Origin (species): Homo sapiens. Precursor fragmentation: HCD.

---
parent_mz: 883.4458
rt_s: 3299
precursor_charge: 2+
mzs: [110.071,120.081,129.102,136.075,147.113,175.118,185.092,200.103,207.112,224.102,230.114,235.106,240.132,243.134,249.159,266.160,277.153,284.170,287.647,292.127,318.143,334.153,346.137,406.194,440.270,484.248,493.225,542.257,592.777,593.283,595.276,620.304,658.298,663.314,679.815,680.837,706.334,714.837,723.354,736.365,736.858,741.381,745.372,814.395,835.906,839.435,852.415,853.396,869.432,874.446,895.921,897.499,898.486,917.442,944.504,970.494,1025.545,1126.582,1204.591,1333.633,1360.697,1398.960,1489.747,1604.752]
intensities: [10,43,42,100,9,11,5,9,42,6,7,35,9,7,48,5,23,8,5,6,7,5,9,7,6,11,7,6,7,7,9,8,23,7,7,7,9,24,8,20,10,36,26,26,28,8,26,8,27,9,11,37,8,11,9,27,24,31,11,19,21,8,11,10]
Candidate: YIESFTQGSIEAHKR
ID confidence: 99%
Calculated mass: 1764.8795 Da
Backbone bonds with an ion: 8 of 14
Source protein: Dipeptidyl peptidase 3 (DPP3, Q9NY33)
Protein positions: 281-295
Protein's organism: Homo sapiens
Observed mass: 1764.877 Da
Peaks accounted for:
| m/z | ion |
|---|---|
| 110.071 | imm H |
| 120.081 | imm F |
| 136.075 | imm Y |
| 175.118 | y(1) |
| 207.112 | int(SF-CO) |
| 230.114 | int(TQ) |
| 235.106 | int(SF) |
| 243.134 | int(IE) |
| 249.159 | a(2) |
| 266.160 | int(HK) |
| 277.153 | b(2) |
| 406.194 | b(3) |
| 440.270 | y(3) |
| 493.225 | b(4) |
| 736.365 | y(13)-H2O 2+ |
| 736.858 | y(13)-NH3 2+ |
| 745.372 | y(13) 2+ |
| 874.446 | parent-H2O 2+ |
| 897.499 | y(8) |
| 1025.545 | y(9) |
| 1126.582 | y(10) |
| 1360.697 | y(12) |
| 1489.747 | y(13) |